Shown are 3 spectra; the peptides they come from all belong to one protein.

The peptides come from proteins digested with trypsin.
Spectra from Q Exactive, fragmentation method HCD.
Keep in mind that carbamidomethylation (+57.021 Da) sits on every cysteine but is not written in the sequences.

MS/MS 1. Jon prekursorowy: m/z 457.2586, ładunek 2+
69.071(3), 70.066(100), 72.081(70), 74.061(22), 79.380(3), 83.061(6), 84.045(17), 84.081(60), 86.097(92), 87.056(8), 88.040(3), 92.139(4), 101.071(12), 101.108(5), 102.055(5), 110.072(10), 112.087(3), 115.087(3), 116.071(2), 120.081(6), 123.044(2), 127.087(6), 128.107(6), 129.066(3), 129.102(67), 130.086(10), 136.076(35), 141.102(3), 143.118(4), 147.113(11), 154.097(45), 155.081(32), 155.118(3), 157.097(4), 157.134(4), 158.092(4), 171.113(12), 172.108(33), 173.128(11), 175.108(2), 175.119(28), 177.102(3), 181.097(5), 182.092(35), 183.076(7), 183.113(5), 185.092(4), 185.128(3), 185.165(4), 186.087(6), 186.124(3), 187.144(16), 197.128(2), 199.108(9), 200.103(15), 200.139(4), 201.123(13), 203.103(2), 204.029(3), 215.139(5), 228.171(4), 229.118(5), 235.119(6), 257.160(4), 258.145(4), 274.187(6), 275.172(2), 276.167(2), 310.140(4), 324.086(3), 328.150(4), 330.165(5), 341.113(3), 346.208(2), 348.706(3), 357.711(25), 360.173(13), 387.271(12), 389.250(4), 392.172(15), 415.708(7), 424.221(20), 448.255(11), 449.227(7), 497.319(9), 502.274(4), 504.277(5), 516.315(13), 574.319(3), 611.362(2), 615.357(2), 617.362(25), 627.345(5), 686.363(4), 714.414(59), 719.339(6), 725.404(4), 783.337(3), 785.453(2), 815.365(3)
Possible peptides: {"QAPTELVR": "99%"}
Fragment ions:
70.066 → P immonium
72.081 → V immonium
74.061 → T immonium
84.045 → E-H2O immonium
86.097 → L/I immonium
101.071 → a1
102.055 → E immonium
112.087 → R-NH3 immonium
158.092 → y1-NH3
171.113 → int PT-CO
172.108 → a2
175.119 → y1
181.097 → int PT-H2O
182.092 → b2-H2O
183.076 → b2-NH3
199.108 → int PT
200.103 → b2
257.160 → y2-NH3
274.187 → y2
310.140 → int PTE-H2O
328.150 → int PTE
348.706 → y6-H2O++
357.711 → y6++
387.271 → y3
448.255 → p-H2O++
516.315 → y4
617.362 → y5
714.414 → y6
785.453 → y7

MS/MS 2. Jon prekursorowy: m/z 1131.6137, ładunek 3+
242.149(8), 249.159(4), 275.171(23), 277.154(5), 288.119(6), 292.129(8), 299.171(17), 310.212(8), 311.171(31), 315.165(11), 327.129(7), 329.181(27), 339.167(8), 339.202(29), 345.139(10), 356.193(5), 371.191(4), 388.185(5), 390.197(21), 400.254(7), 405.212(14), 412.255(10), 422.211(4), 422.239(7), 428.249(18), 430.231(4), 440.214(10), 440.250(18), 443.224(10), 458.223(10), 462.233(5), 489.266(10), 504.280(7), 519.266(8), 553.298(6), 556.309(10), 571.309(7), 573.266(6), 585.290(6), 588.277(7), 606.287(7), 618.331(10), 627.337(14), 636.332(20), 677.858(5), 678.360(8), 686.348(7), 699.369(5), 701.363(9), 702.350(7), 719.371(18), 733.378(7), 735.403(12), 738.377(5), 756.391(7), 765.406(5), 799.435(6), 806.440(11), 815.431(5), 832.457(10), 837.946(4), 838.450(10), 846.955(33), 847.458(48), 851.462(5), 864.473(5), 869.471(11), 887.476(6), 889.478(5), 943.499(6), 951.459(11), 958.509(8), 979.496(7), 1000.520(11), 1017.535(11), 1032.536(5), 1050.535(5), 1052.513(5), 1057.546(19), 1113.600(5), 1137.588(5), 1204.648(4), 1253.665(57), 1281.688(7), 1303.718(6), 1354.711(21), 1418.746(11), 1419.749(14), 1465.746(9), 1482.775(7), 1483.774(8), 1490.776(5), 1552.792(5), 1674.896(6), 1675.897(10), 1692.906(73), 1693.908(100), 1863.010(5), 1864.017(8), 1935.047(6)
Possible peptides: {"ISQVQYLGQLLSEAGIPIQTPVGGHAVFVDAGK": "99%"}
Fragment ions:
242.149 → int QL
249.159 → int YL-CO
275.171 → y3
277.154 → int YL
288.119 → int SEA
292.129 → int QY
299.171 → int LGQ
311.171 → b3-H2O
315.165 → int SQV
329.181 → b3
339.202 → int PIQ
345.139 → int SEAG
356.193 → int QVQ
371.191 → int EAGI
390.197 → y4
400.254 → a4
405.212 → int QYL
412.255 → int LGQL
428.249 → b4
440.250 → int PIQT
443.224 → int SQVQ
462.233 → int QYLG
489.266 → y5
504.280 → int VQYL
519.266 → int PVGGHA
556.309 → b5
627.337 → y13++
636.332 → y6
677.858 → y14++
678.360 → y14++ iso1
701.363 → b6-H2O
702.350 → b6-NH3
719.371 → b6
733.378 → y15-NH3++
735.403 → y7
806.440 → y8
815.431 → b7-NH3
832.457 → b7
837.946 → y17-H2O++
838.450 → y17-NH3++
846.955 → y17++
847.458 → y17++ iso1
889.478 → b8
943.499 → y9
1000.520 → y10
1017.535 → b9
1057.546 → y11
1113.600 → b10-NH3
1253.665 → y13
1354.711 → y14
1465.746 → y15-NH3
1482.775 → y15
1483.774 → y15 iso1
1674.896 → y17-H2O
1675.897 → y17-H2O iso1
1692.906 → y17
1693.908 → y17 iso1
1863.010 → y19
1864.017 → y19 iso1

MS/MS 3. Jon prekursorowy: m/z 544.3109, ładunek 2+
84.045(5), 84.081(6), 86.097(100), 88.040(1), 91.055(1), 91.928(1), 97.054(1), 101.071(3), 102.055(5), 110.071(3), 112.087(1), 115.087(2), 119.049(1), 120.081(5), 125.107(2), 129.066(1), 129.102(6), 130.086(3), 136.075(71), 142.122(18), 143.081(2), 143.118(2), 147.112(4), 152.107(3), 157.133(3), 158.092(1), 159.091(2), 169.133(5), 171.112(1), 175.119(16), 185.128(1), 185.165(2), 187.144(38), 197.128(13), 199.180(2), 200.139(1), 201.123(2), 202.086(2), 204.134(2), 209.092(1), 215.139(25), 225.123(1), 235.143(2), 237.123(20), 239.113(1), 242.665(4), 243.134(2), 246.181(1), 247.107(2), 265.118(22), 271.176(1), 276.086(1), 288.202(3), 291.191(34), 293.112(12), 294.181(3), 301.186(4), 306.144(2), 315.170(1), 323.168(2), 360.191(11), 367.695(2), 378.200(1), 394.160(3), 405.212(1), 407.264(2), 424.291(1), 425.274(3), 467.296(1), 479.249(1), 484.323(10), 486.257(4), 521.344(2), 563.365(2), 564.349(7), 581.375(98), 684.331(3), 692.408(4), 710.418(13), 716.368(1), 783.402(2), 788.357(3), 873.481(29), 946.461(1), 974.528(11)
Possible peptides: {"ITYEPPVLR": "99%"}
Fragment ions:
84.045 → E-H2O immonium
86.097 → L/I immonium
102.055 → E immonium
112.087 → R-NH3 immonium
136.075 → Y immonium
158.092 → y1-NH3
175.119 → y1
187.144 → a2
197.128 → b2-H2O
215.139 → b2
237.123 → int TY-CO
242.665 → y4++
247.107 → int TY-H2O
265.118 → int TY
271.176 → y2-NH3
288.202 → y2
291.191 → y5++
293.112 → int YE
294.181 → int PPV
360.191 → b3-H2O
378.200 → b3
394.160 → int TYE
407.264 → int PPVL
467.296 → y4-NH3
484.323 → y4
564.349 → y5-NH3
581.375 → y5
692.408 → y6-H2O
710.418 → y6
873.481 → y7
974.528 → y8

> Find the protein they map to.
Tyrosine phenol-lyase (Beta-tyrosinase) (COPRO5265_1547, B5Y6C5, Coprothermobacter proteolyticus).

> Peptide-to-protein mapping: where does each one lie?
ISQVQYLGQLLSEAGIPIQTPVGGHAVFVDAGK (319-351), QAPTELVR (389-396), ITYEPPVLR (431-439).

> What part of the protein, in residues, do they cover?
Coverage by residue: 50 of 448 (11%).